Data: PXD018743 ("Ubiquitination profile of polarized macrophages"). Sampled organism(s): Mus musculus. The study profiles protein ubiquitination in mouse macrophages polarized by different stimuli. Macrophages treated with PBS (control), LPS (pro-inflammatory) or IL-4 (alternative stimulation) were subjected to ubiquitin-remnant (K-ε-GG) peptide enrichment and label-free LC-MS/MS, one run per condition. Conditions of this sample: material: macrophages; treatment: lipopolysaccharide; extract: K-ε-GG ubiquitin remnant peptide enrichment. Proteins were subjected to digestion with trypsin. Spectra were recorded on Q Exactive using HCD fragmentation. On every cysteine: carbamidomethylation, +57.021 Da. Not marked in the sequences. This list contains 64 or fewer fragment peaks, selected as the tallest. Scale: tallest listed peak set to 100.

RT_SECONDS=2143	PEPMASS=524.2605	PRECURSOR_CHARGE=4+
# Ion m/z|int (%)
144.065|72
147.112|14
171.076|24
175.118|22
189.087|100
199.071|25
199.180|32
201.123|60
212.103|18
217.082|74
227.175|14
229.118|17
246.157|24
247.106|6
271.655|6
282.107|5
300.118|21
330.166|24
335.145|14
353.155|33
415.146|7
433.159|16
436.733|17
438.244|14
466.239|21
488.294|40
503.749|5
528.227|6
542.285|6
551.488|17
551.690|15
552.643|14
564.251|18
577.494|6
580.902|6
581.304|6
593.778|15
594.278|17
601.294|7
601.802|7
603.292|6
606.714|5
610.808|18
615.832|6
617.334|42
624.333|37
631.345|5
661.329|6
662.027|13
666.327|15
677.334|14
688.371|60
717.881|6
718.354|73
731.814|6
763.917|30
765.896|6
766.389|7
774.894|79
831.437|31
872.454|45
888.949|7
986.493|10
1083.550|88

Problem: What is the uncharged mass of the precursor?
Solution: 2093.013 Da, where the mass equals 4 times (m/z − 1.00728).

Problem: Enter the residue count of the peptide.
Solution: A total of 18 residues.

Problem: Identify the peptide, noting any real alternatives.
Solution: DTTDIISQHPNPSAEK(gg)AR
Certainty: near certain, 99%

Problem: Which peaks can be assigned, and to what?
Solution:
* 175.118 = y1
* 189.087 = a2
* 199.071 = b2-18
* 199.180 = internal-II-28
* 201.123 = internal-IS
* 212.103 = internal-PN
* 217.082 = b2
* 227.175 = internal-II
* 229.118 = internal-DI
* 246.157 = y2
* 300.118 = b3-18
* 330.166 = internal-TDI
* 335.145 = internal-SQH-18
* 353.155 = internal-SQH
* 415.146 = b4-18
* 433.159 = b4
* 436.733 = y7(2+)
* 466.239 = internal-ISQH
* 488.294 = y3
* 528.227 = b5-18
* 542.285 = y9(2+)
* 601.802 = y10-18(2+)
* 610.808 = y10(2+)
* 617.334 = y4
* 666.327 = y11-17(2+)
* 688.371 = y5
* 718.354 = y12(2+)
* 765.896 = y13-18(2+)
* 766.389 = y13-17(2+)
* 774.894 = y13(2+)
* 831.437 = y14(2+)
* 872.454 = y7
* 888.949 = y15(2+)
* 986.493 = y8
* 1083.550 = y9

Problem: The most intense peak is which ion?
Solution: Identity of m/z 189.087: a2 - the first 2 residues (DT), charge 1+, minus CO.